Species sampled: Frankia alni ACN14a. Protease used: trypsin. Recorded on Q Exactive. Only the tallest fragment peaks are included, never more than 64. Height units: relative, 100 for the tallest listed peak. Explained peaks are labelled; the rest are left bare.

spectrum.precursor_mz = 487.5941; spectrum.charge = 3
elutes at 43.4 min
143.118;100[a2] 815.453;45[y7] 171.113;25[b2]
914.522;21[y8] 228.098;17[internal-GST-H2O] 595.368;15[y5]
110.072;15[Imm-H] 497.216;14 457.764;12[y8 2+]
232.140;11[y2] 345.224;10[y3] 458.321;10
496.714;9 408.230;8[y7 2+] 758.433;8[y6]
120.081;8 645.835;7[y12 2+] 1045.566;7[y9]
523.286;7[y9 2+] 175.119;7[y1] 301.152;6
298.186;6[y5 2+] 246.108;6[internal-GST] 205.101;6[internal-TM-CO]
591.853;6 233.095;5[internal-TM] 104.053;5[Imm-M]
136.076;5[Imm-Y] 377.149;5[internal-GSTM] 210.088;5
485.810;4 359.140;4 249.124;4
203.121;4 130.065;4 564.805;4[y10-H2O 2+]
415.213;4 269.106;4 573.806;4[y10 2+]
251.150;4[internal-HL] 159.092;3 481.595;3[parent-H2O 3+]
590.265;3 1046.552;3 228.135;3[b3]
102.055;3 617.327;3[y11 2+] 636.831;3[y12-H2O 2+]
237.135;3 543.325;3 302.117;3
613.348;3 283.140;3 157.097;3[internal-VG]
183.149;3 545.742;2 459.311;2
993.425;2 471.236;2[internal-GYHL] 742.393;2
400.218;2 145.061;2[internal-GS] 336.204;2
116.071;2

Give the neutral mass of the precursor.
First m/z − 1.00728, then × 3: 1459.760 Da.

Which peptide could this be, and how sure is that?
{"GLGSTMVGYHLIGR": "99%"}

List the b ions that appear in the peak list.
b2 and b3.

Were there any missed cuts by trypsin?
Missed cleavages: none.